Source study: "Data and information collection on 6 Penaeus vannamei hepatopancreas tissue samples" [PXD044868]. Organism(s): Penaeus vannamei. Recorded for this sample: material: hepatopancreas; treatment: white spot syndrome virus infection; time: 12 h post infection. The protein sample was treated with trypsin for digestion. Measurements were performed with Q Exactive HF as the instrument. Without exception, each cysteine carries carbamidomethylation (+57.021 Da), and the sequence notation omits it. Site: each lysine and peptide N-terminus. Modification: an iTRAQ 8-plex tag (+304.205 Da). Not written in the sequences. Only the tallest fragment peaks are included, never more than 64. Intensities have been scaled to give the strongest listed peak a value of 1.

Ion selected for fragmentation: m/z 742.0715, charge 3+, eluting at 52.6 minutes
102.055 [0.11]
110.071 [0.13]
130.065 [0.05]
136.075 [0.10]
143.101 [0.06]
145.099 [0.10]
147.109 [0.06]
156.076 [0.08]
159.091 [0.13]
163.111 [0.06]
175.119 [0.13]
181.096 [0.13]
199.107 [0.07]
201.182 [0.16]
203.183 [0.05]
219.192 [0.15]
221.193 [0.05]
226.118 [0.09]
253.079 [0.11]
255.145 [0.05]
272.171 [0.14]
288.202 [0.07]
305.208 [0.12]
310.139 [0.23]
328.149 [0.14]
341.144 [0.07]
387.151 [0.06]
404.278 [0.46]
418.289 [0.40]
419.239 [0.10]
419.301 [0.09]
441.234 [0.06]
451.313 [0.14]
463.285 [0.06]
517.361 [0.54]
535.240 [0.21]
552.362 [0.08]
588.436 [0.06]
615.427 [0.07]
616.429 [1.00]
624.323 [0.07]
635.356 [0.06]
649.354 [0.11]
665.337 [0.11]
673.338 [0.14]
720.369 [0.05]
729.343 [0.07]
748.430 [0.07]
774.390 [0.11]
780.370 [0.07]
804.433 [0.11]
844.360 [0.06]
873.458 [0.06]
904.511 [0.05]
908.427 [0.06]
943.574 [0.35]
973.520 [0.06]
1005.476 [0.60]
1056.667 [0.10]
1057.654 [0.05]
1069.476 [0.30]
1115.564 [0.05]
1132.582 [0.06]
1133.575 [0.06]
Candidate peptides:
- VLVPTEIVPQDM[Oxidation]YFPR 0.99
Modifications: oxidation on M12
Bonds covered: 11 of 15
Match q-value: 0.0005
Organism: Penaeus vannamei
Neutral mass: 2223.193 Da
Annotated peaks:
imm. E: 102.055
imm. Y: 136.075
y1: 175.119
int(PT-H2O): 181.096
int(PT): 199.107
int(PQ): 226.118
y2-NH3: 255.145
y2: 272.171
int(PTE-H2O): 310.139
int(PTE): 328.149
int(PQD): 341.144
b1: 404.278
y3: 419.239
int(PTEI): 441.234
b2: 517.361
y8++: 535.240
a3: 588.436
b3: 616.429
y5-CH4SO: 665.337
y5: 729.343
y6-CH4SO: 780.370
y6: 844.360
y7-CH4SO: 908.427
b6: 943.574
y8-CH4SO: 1005.476
b7: 1056.667
y8: 1069.476